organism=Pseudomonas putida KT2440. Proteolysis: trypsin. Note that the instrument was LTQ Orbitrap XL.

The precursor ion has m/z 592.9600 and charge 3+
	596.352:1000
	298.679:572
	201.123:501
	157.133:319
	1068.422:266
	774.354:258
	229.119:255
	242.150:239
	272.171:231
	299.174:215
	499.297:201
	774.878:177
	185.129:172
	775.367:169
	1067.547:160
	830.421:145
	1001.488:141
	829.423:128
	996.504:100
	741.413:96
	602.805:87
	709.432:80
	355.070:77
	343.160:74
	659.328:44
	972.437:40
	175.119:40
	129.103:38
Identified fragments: 175.12 is y1 +R | 272.17 is y2 +P | 499.30 is y4 +QV | 596.35 is y5 +P | 298.68 is y5++ | 709.43 is y6 +L | 996.50 is y9 +GDD | 1067.55 is y10 +A | 602.81 is y11++ +H | 774.88 is y14++ +NVM | 229.12 is b2 +VE | 343.16 is b3 +N | 659.33 is y12-H2O++ | 201.12 is a2
Best hit: VENVMHAGDDLPQVPR
Confidence: 99%
Elemental formula: C75H121N23O25S | Explained intensity: 60% | Source protein: Arabinose 5-phosphate isomerase (kdsD, Q88P95) | Protein's organism: Pseudomonas putida